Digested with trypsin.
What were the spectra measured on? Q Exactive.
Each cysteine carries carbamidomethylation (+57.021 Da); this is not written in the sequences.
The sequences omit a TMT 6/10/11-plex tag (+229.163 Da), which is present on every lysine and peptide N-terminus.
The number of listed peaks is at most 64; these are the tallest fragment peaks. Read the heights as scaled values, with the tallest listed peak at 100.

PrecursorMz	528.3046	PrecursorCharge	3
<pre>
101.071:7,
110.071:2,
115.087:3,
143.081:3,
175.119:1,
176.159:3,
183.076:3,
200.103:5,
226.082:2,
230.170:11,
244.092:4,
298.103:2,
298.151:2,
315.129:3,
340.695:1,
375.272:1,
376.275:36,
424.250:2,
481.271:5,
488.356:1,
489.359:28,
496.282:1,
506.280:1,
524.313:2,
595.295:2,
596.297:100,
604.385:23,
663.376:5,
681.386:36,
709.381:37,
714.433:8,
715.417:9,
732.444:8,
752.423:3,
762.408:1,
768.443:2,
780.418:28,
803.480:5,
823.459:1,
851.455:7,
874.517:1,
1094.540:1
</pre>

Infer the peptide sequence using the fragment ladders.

The neutral mass of the precursor (m/z 528.3046, 3+) is 1581.892 Da.

y ladder, read from the C-terminal end, beginning with water plus a proton (19.018):
y1 376.275: +357.257 = K(+229.16)
y2 489.359: +113.084 = L/I
y3 604.385: +115.026 = D
y4 732.444: +128.059 = Q
y5 803.480: +71.036 = A
y6 874.517: +71.037 = A
The whole peptide (MH+) lies 708.38 above the last y ion, matching residues left unassigned

In the b series, reading runs from the N-terminus and begins at a proton (1.007):
b2 424.250: +423.243 = possibly G + H, after taking off the terminal +229.16
b3 481.271: +57.021 = G
b4 596.297: +115.026 = D
b5 709.381: +113.084 = L/I
b6 780.418: +71.037 = A
b7 851.455: +71.037 = A
b9 1094.540: +243.085 = possibly D + Q, or E + N, or G + W
Spacing between the final b ion and MH+ minus water: 470.35 = possibly K(+229.16) + L/I

Reading, N- to C-terminus: {423.243}GDLAAQDLK (unresolved stretches are given as masses). L stands for leucine or isoleucine, which have the same mass.

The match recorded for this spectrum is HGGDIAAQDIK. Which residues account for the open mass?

Gap 423.243 -> (+229.16)-HG (423.243)
Peptide mass: 1581.888 Da (calculated).

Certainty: very strong
Assignments: y1 = 376.275 | y2 = 489.359 | y3 = 604.385 | y4 = 732.444 | y5 = 803.480 | y6 = 874.517 | b2 = 424.250 | b3 = 481.271 | b4 = 596.297 | b5 = 709.381 | b6 = 780.418 | b7 = 851.455 | b9 = 1094.540 | y4-H2O = 714.433 | y4-NH3 = 715.417 | b6-H2O = 762.408 | a5 = 681.386 | a6 = 752.423 | a7 = 823.459 | int(AA-CO) = 115.087 | int(AA) = 143.081 | int(AQ) = 200.103 | int(QD) = 244.092 | int(AQD) = 315.129 | Q immonium = 101.071 | H immonium = 110.071 | tag ion = 230.170